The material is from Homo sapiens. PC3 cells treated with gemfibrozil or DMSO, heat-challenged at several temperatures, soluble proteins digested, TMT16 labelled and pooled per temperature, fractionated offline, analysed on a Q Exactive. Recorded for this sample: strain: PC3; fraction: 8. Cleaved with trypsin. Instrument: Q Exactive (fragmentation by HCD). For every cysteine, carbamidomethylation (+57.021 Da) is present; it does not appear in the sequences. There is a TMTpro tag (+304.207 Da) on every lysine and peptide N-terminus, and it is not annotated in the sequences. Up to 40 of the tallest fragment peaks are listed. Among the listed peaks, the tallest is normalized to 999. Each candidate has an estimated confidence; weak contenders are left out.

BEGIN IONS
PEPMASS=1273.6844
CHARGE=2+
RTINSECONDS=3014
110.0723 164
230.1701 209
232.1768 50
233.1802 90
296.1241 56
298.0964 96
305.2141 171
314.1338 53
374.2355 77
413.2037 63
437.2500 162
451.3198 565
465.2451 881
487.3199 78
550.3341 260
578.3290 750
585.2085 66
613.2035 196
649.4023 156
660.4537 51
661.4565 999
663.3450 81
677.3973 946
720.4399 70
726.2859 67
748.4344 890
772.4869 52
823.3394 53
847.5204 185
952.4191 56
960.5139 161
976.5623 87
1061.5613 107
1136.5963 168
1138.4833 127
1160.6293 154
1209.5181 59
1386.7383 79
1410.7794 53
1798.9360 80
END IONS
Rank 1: CIVAPDTVIHCEGEPIK
P(correct): 99%
PTMs: only the fixed ones
Elemental formula: C99[13C]14H186N24[15N]4O33S2
Monoisotopic mass: 2545.3530 Da
Precursor error: +0.5 ppm
Bond coverage: 12 of 16
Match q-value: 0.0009
Taxon: Homo sapiens
Observed mass: 2545.354 Da
Termini: one end was not made by the enzyme
Order taken from the database: P5-D6, I9-H10, G13-E14, P15-I16
Fragment matches:
- y1+ +K, 451.32
- y3+ +PI, 661.46
- y5+ +GE, 847.52
- y6+ +E, 976.56
- y7+ +C, 1136.60
- y9+ +IH, 1386.74
- y13+, 1798.94
- b1+ +C, 465.25
- b2+ +I, 578.33
- b3+ +V, 677.40
- b4+ +A, 748.43
- b6+ +PD, 960.51
- b7+ +T, 1061.56
- b8+ +V, 1160.63
- b10+ +IH, 1410.78
- y4-H2O+, 772.49
- a1+, 437.25
- a2+, 550.33
- a3+, 649.40
- a4+, 720.44
- internal-PDT-H2O, 296.12
- internal-HC, 298.10
- internal-PDT, 314.13
- internal-PDTV, 413.20
- internal-PDTVIH, 663.35
- imm H, 110.07
- cleaved tag, 305.21